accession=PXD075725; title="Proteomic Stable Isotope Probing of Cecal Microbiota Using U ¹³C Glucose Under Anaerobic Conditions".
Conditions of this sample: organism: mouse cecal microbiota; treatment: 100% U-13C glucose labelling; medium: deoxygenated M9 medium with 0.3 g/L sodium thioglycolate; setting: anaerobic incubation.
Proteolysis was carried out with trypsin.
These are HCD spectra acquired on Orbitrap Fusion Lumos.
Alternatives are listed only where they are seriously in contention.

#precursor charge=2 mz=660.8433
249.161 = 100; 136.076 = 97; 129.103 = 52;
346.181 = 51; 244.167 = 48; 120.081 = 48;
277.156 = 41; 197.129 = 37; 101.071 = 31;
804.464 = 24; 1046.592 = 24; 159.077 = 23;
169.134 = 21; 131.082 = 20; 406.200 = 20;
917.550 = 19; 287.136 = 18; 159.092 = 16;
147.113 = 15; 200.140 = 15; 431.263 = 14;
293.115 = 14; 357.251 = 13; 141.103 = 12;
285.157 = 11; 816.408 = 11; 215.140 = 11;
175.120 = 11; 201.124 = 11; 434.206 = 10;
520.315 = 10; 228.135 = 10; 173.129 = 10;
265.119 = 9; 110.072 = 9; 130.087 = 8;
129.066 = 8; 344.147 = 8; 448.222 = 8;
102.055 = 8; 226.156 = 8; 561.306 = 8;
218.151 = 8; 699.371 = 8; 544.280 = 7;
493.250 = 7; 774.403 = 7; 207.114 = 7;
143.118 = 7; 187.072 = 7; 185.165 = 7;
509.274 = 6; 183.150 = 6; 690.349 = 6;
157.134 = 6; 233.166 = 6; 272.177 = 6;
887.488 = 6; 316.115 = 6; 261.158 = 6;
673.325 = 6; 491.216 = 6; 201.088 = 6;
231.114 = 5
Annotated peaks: 431.263 [y4]; 774.403 [y7]; 887.488 [y8]; 159.077 [b2]; 287.136 [b3]; 434.206 [b4]; 285.157 [y3-H2O]; 131.082 [a2]; 101.071 [imm Q]; 120.081 [imm F]
ID: SAQFLDDIKNLG [0.80]; or none of these [0.20]